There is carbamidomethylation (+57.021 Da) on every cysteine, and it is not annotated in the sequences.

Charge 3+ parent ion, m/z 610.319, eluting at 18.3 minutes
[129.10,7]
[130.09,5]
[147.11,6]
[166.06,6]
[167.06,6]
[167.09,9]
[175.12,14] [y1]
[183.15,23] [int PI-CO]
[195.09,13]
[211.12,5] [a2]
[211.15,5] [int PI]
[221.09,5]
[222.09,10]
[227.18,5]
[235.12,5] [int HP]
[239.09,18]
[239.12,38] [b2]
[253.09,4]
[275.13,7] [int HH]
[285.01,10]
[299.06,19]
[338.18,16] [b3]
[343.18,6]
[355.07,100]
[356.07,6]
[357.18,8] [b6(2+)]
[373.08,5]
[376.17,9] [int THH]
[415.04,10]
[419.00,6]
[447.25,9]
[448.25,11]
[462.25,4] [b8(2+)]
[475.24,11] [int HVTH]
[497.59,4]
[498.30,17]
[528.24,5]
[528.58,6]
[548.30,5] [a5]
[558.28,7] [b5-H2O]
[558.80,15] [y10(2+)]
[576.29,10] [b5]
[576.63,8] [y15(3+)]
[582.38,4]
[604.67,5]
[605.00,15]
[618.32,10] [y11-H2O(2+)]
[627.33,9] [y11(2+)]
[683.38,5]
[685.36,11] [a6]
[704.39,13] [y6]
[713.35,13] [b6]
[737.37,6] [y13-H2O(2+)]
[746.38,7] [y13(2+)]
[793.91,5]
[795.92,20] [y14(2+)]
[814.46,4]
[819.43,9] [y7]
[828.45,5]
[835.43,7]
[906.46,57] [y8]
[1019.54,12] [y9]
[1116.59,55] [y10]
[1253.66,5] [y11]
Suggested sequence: THVTHHPISDSEVTLR (0.99)
Modifications: none
Monoisotopic mass: 1827.9228 Da
Bonds covered: 10 of 15
Measured neutral mass: 1827.935 Da
Order not fixed by the main ion series: T4-H5, S11-L15

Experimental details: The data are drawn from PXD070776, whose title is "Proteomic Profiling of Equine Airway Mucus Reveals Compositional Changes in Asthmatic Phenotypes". The specimen is from Equus caballus. The sample: material: airway mucus from bronchoalveolar lavage fluid; extract: Alcian Blue precipitated mucus pellet, FASP tryptic digest. The proteins had been digested by trypsin. The instrument in this experiment was Q Exactive HF; ions were fragmented by HCD.